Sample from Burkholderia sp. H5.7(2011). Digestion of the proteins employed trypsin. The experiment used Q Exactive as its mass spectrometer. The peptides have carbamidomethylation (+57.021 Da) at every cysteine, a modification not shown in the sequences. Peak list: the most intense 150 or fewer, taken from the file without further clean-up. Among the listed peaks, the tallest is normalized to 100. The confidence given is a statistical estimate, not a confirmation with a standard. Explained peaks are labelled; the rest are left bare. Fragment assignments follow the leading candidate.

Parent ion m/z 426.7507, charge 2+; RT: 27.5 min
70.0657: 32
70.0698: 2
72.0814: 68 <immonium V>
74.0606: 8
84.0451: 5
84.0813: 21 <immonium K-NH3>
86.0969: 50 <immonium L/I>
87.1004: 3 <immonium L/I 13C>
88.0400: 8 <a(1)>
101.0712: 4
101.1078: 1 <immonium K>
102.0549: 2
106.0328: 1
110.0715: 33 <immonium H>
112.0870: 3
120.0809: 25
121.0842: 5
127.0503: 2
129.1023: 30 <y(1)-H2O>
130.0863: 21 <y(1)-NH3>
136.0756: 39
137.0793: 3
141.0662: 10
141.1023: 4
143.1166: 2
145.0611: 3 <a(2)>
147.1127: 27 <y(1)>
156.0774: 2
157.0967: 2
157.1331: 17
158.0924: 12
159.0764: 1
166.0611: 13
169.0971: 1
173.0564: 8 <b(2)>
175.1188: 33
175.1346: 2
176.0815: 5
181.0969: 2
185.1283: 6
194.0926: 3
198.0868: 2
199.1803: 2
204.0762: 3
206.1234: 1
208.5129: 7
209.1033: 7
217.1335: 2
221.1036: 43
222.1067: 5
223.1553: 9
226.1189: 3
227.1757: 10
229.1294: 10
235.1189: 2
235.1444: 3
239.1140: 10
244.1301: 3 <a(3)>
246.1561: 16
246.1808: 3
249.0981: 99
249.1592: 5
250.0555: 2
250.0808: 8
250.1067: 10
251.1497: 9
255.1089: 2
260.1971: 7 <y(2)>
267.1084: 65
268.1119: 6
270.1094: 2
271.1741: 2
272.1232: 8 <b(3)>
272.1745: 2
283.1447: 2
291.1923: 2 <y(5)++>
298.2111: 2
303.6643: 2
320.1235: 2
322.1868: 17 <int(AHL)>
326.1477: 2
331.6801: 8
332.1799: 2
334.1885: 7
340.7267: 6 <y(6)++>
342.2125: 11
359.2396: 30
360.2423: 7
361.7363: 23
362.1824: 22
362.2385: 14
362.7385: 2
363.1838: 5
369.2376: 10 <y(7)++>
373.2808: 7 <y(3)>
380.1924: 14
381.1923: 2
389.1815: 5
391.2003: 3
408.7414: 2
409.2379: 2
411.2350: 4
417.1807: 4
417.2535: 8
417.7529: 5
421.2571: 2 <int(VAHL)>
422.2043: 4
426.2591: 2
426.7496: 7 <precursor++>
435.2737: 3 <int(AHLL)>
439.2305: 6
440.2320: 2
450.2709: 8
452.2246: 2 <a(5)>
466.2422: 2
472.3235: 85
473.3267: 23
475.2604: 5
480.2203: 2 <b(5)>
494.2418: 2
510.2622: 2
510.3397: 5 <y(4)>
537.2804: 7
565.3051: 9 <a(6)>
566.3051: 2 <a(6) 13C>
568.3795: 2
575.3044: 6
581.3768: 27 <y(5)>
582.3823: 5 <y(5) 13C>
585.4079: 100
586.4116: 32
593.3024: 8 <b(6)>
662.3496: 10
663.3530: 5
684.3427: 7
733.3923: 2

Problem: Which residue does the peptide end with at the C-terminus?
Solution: Lysine [K].

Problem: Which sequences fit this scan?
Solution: DGVAHLLK
Probability: 0.99
Likely interfering peptide: EHILLAR [z=2] - y(1) 175.1188, y(2) 246.1561, b(2) 267.1084, y(3) 359.2396, b(3) 380.1924, y(4) 472.3235, y(5) 585.4079